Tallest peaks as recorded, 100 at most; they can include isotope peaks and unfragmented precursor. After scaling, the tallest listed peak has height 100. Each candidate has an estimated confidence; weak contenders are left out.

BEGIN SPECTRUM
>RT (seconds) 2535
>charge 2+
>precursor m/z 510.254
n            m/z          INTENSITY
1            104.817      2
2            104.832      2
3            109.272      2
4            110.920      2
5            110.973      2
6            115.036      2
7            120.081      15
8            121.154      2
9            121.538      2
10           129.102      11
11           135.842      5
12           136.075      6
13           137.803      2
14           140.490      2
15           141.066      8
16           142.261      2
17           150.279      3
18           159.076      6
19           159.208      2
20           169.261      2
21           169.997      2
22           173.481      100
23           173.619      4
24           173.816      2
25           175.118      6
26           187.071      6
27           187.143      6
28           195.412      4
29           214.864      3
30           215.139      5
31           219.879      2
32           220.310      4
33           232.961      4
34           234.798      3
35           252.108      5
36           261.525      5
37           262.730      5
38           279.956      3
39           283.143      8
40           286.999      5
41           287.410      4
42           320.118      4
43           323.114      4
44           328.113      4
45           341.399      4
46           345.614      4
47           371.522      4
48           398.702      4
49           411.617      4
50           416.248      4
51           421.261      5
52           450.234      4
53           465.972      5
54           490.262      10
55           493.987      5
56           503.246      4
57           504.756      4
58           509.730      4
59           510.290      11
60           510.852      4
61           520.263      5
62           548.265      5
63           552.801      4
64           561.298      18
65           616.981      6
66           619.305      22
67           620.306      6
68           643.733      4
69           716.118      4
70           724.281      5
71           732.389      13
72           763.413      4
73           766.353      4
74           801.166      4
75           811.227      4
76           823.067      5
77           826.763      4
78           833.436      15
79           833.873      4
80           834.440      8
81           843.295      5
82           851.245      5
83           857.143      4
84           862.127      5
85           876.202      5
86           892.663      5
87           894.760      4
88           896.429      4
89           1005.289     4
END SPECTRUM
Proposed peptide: GETLEDTVR - 99%
PTMs: none | Chemical formula: C41H70N12O18 | Calculated monoisotopic mass: 1018.4931 Da | Share of listed intensity explained: 17% | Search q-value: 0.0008 | Protein match: aspartate carbamoyltransferase (CHLRE_02g079700v5, A0A2K3E0J4) | Location: 142-150 | Protein's organism: Chlamydomonas reinhardtii | Order taken from the database: G1-E2, D6-V8
Ions assigned:
y5: 619.305
y7: 833.436
y6: 732.389
y4: 490.262
y7 M+1: 834.440
b2: 187.071
y1: 175.118
y5 M+1: 620.306
a2: 159.076

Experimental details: Sample origin: Chlamydomonas reinhardtii. The enzyme used for digestion was trypsin. Precursors were fragmented using HCD; instrument: Orbitrap Fusion.